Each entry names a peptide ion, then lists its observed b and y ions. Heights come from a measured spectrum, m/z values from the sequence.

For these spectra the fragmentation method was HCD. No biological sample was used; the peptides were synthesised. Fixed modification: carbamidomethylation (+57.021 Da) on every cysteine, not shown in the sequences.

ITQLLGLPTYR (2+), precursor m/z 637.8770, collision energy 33
175.119=0.17 y1, 215.139=0.26 b2, 325.187=0.33 y5(2+), 338.182=0.04 y2, 343.198=0.27 b3,
439.230=0.02 y3, 456.282=0.12 b4, 536.283=0.43 y4, 626.387=0.02 b6, 649.367=0.11 y5,
706.388=1.00 y6, 819.472=0.68 y7, 932.556=0.40 y8, 1060.615=0.19 y9, 1161.663=0.05 y10

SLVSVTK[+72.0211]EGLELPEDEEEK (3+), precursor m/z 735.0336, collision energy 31
147.113=0.04 y1, 201.123=0.46 b2, 203.103=0.01 y3(2+), 276.155=0.06 y2, 300.192=0.12 b3,
389.659=0.01 y6(2+), 394.232=0.01 b7(2+), 405.198=0.04 y3, 438.185=0.42 y7(2+), 458.753=0.01 b8(2+),
486.292=0.02 b5, 487.264=0.02 b9(2+), 494.727=0.04 y8(2+), 534.241=0.08 y4, 543.806=0.01 b10(2+),
587.340=0.05 b6, 608.327=0.01 b11(2+), 649.268=0.13 y5, 664.869=0.01 b12(2+), 778.310=0.08 y6,
808.880=0.01 y13(2+), 835.430=0.01 b15(2+), 875.363=1.00 y7, 952.455=0.01 y16(2+), 964.473=0.01 b17(2+),
973.520=0.06 b9, 988.447=0.15 y8, 1086.604=0.03 b10, 1117.490=0.11 y9, 1215.647=0.02 b11,
1230.574=0.02 y10, 1287.595=0.07 y11, 1328.731=0.01 b12, 1416.638=0.02 y12, 1616.754=0.01 y13,
1717.801=0.01 y14

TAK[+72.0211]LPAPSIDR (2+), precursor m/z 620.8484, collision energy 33
173.092=0.02 b2, 175.119=0.11 y1, 290.146=0.06 y2, 294.161=0.01 y5(2+), 373.208=0.41 b3,
378.206=0.02 y7(2+), 403.230=0.01 y3, 434.748=0.01 y8(2+), 486.292=0.03 b4, 490.262=0.01 y4,
587.315=0.08 y5, 658.352=0.03 y6, 755.405=1.00 y7, 868.489=0.18 y8, 1068.605=0.04 y9

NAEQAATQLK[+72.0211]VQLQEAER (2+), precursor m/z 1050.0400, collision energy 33
175.119=0.47 y1, 186.087=0.34 b2, 304.162=0.10 y2, 315.130=0.36 b3, 375.199=0.24 y3,
443.188=0.16 b4, 504.241=0.23 y4, 514.226=0.30 b5, 585.263=0.14 b6, 632.300=0.26 y5,
686.310=0.05 b7, 745.384=0.34 y6, 873.442=0.73 y7, 927.453=0.10 b9, 972.511=0.87 y8,
1172.627=1.00 y9, 1285.711=0.83 y10, 1413.770=0.58 y11, 1514.817=0.87 y12, 1585.854=0.69 y13,
1656.891=0.37 y14, 1784.950=0.11 y15

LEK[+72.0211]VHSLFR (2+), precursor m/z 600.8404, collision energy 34
175.119=0.47 y1, 243.134=0.16 b2, 322.187=0.09 y2, 330.185=0.14 y5(2+), 379.719=0.05 y6(2+),
435.271=0.11 y3, 440.250=0.01 b7(2+), 443.250=0.47 b3, 479.777=0.30 y7(2+), 522.303=0.48 y4,
542.318=0.04 b4, 544.298=0.18 y8(2+), 659.362=1.00 y5, 679.377=0.05 b5, 758.431=0.60 y6,
766.409=0.02 b6, 958.547=0.47 y7, 1087.589=0.15 y8

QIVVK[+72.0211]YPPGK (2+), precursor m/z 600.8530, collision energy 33
147.113=0.06 y1, 204.134=0.06 y2, 242.150=0.10 b2, 301.187=0.18 y3, 341.218=0.05 b3,
381.213=0.02 y6(2+), 398.240=1.00 y4, 430.747=0.03 y7(2+), 440.287=0.01 b4, 480.282=0.01 y8(2+),
561.303=0.22 y5, 640.403=0.01 b5, 761.419=0.13 y6, 860.488=0.16 y7, 900.519=0.01 b7,
959.556=0.20 y8, 1072.640=0.01 y9

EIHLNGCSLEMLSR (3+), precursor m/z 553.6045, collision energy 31
175.119=0.83 y1, 188.121=0.03 y3(2+), 243.134=1.00 b2, 253.641=0.01 y4(2+), 262.151=0.32 y2,
375.235=0.29 y3, 380.193=0.17 b3, 412.690=0.01 b7(2+), 456.206=0.03 b8(2+), 493.277=0.09 b4,
506.276=0.49 y4, 583.768=0.01 y10(2+), 607.320=0.38 b5, 635.318=0.74 y5, 664.341=0.09 b6,
708.840=0.02 y12(2+), 748.402=0.16 y6, 824.372=0.13 b7, 835.434=0.13 y7, 911.404=0.08 b8

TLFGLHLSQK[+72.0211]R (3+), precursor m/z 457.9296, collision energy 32
175.119=0.24 y1, 215.139=0.35 b2, 252.150=0.02 y3(2+), 375.235=0.04 y2, 420.738=0.37 y6(2+),
477.280=0.11 y7(2+), 499.277=0.01 b9(2+), 503.294=0.05 y3, 505.791=0.26 y8(2+), 579.325=1.00 y9(2+),
590.326=0.42 y4, 599.335=0.01 b10(2+), 635.867=0.09 y10(2+), 669.372=0.01 b6, 703.410=0.42 y5,
840.469=0.16 y6, 953.553=0.01 y7, 1010.574=0.02 y8, 1157.643=0.01 y9

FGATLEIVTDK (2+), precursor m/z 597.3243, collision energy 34
147.113=0.16 y1, 205.097=1.00 b2, 262.140=0.17 y2, 276.134=0.22 b3, 363.187=0.53 y3,
377.182=0.07 b4, 462.256=0.40 y4, 490.266=0.02 b5, 575.340=0.35 y5, 619.309=0.02 b6,
704.383=0.52 y6, 817.467=0.45 y7, 918.514=0.47 y8, 989.551=0.25 y9, 1046.573=0.51 y10

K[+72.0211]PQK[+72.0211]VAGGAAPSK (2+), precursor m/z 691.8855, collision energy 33
147.113=0.56 y1, 234.145=0.63 y2, 298.176=0.23 b2, 331.198=1.00 y3, 402.235=0.14 y4,
426.235=0.34 b3, 427.243=0.09 b7(2+), 587.315=0.21 y7, 591.828=0.59 y12(2+), 626.351=0.25 b4,
658.352=0.34 y8, 725.419=0.14 b5, 757.420=0.40 y9, 957.536=0.34 y10, 1052.573=0.14 b10,
1085.595=0.14 y11, 1182.648=0.15 y12

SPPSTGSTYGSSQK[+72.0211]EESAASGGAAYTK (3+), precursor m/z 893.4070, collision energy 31
147.113=0.19 y1, 185.092=0.35 b2, 248.160=0.38 y2, 277.153=0.01 y5(2+), 282.145=0.14 b3,
369.177=0.14 b4, 411.224=0.17 y3, 470.225=0.05 b5, 482.261=0.19 y4, 527.246=0.04 b6,
553.298=0.05 y5, 610.320=0.24 y6, 614.278=0.07 b7, 667.341=0.62 y7, 715.326=0.24 b8,
719.328=0.20 b14(2+), 754.373=1.00 y8, 783.850=0.09 b15(2+), 825.410=0.81 y9, 848.371=0.14 b16(2+),
872.405=0.02 y17(2+), 878.389=0.31 b9, 891.887=0.05 b17(2+), 896.447=0.33 y10, 927.405=0.03 b18(2+),
982.448=0.01 y19(2+), 983.479=0.54 y11, 1022.443=0.15 b11, 1109.475=0.07 b12, 1112.522=0.26 y12,
1237.533=0.09 b13, 1241.564=0.41 y13, 1437.649=0.07 b14, 1441.681=0.02 y14, 1566.692=0.01 b15,
1569.739=0.02 y15

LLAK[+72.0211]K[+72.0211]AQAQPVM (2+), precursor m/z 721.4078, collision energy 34
150.058=0.12 y1, 227.175=0.21 b2, 249.127=0.24 y2, 298.213=0.06 b3, 346.180=1.00 y3,
385.245=0.29 b6(2+), 449.274=0.21 b7(2+), 484.792=0.20 b8(2+), 498.329=0.27 b4, 698.445=0.32 b5,
769.482=0.39 b6, 897.540=0.40 b7, 968.578=0.36 b8, 1096.636=0.21 b9